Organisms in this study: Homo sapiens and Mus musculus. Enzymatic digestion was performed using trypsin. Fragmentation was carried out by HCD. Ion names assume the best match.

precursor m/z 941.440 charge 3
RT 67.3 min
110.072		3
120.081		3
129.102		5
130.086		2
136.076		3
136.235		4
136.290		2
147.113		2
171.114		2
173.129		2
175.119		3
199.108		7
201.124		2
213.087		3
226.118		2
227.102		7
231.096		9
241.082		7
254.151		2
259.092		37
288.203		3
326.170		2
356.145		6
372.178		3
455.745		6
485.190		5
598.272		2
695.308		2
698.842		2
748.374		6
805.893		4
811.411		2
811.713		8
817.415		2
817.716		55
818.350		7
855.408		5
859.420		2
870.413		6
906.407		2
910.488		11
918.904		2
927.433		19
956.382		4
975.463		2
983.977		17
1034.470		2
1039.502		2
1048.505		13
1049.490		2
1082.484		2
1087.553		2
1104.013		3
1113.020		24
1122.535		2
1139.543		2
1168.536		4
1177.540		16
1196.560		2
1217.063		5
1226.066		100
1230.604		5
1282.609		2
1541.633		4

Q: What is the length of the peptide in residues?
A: The peptide has 23 residues.

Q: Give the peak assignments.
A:
110.072,imm(H)
175.119,y1
199.108,internal PE-CO
227.102,internal PE
231.096,a2
241.082,b2-H2O
259.092,b2
288.203,y2
356.145,internal PEE
372.178,b3
455.745,y7++
485.190,internal PEEE
598.272,b5
698.842,y11++
748.374,y12++
805.893,y13++
817.716,y20+++
855.408,y21+++
870.413,y14++
910.488,y7
927.433,y15++
975.463,y16-NH3++
983.977,y16++
1039.502,y17-H2O++
1048.505,y17++
1104.013,y18-H2O++
1113.020,y18++
1168.536,y19-H2O++
1177.540,y19++
1217.063,y20-H2O++
1226.066,y20++
1282.609,y21++

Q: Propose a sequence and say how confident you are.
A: EEIPEEELNEDVEEIDHAERELR
Match confidence: 99%